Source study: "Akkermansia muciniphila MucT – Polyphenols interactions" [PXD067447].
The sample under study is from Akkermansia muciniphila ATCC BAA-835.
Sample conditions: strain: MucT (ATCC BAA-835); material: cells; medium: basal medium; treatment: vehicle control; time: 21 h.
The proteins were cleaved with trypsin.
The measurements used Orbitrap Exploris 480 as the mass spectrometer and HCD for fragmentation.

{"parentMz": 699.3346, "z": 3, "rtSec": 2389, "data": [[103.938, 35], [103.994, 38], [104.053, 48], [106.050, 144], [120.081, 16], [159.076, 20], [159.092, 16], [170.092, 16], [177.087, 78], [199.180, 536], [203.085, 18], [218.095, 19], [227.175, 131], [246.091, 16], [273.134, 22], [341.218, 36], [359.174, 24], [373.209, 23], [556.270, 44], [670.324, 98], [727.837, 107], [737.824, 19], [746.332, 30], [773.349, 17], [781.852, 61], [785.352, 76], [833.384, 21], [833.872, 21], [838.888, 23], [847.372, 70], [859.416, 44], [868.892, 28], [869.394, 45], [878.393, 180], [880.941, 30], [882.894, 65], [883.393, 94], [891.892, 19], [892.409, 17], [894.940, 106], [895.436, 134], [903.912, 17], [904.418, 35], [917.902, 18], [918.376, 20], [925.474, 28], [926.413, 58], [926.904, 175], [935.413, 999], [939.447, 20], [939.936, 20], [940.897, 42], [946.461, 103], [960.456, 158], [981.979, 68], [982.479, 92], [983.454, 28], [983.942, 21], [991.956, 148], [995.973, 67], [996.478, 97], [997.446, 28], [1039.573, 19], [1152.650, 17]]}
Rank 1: LINWDDVERRYQEAMAS (secure, 99%)
Modifications: none | Precursor error: +1.3 ppm | Explained intensity: 72% | Backbone bonds with an ion: 11 of 16 | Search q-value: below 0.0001 | From protein: Superoxide dismutase (Amuc_1592, B2ULM5) | Protein positions: 198-214 | Precursor neutral mass: 2094.982 Da
Fragment annotation: y15(2+) at 935.413; a2 at 199.180; y14(2+) at 878.393; y15-NH3(2+) at 926.904; b15(2+) at 960.456; y16(2+) at 991.956; y1 at 106.050; b14(2+) isotope at 895.436; b2 at 227.175; y12(2+) at 727.837; b14(2+) at 894.940; y11(2+) at 670.324; b16(2+) isotope at 996.478; y2 at 177.087; y13(2+) at 785.352; b16(2+) at 995.973; y15-H2O(2+) at 926.413; M immonium at 104.053; b13(2+) at 859.416; y9(2+) at 556.270; b3 at 341.218; y2-H2O at 159.076; internal-AM at 203.085; W immonium at 159.092